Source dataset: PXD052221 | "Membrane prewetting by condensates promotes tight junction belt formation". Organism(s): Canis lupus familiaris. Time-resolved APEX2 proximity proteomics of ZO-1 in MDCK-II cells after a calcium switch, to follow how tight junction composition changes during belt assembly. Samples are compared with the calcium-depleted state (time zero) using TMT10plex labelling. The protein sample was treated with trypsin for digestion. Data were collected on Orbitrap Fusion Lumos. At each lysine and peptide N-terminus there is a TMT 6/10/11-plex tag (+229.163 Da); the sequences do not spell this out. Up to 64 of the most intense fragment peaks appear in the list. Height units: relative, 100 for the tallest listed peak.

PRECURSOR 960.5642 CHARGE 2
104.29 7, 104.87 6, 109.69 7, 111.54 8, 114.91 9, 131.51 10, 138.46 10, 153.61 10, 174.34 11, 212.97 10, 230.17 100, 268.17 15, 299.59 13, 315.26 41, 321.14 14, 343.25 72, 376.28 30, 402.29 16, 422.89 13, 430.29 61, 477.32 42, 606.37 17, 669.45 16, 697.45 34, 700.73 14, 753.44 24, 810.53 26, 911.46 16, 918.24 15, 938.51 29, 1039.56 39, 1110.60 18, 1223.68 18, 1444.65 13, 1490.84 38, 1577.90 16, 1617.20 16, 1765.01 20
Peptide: LSPGLLATGQFETK (confidence 99%)
Modifications: only the fixed ones
Bond coverage: 10 of 13
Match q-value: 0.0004
Precursor neutral mass: 1919.114 Da
Order not fixed by the main ion series: P3-L5, G9-Q10
Identified fragments: tag ion 230.17 | int(PGL) 268.17 | a1 315.26 | b1 343.25 | y1 376.28 | a2 402.29 | b2 430.29 | y2 477.32 | y3 606.37 | a5 669.45 | b5 697.45 | y4 753.44 | b6 810.53 | y6 938.51 | y7 1039.56 | y8 1110.60 | y9 1223.68 | y12 1490.84